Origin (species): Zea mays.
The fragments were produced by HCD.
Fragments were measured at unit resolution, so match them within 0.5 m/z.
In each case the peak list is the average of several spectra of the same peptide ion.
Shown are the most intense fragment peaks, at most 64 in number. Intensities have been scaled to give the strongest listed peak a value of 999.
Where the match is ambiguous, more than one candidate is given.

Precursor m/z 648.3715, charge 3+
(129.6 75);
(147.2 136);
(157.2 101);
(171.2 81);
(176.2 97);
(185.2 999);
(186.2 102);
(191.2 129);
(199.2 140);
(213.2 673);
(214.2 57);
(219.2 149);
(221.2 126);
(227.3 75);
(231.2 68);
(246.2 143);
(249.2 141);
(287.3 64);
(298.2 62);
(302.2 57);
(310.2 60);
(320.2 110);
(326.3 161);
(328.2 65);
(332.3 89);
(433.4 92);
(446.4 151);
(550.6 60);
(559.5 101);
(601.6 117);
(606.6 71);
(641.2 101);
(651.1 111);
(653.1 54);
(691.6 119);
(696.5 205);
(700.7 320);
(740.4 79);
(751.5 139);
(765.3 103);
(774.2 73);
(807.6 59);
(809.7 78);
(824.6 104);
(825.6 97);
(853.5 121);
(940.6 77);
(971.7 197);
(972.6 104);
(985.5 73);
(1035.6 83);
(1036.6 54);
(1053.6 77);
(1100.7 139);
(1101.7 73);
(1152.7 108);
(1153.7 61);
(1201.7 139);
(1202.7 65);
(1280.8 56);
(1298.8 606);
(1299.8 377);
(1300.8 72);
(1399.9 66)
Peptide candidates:
- VLLAFTPTEFQHLSIVK - confident, 99%
Calculated mass: 1942.0928 Da | Explained intensity: 61% | Backbone bonds with an ion: 14 of 16 | Order not fixed by the main ion series: V1-L2, S14-I15
Explained peaks: a2 185.2 | b2 213.2 | y11 1298.8 | y11 isotope 1299.8 | y12(2+) 700.7 | y6 696.5 | y8 971.7 | b3 326.3 | y4 446.4 | y2 246.2 | b4(2+) 199.2 | y9 1100.7 | y10 1201.7 | y1 147.2 | y12-H2O(2+) 691.6 | y10(2+) 601.6 | y7 824.6 | y5 559.5 | b13-H2O(2+) 740.4 | y14(2+) 809.7 | y13(2+) 774.2 | y12 1399.9 | y10 isotope 1202.7 | a3 298.2 | y7-NH3 807.6 | y11-H2O 1280.8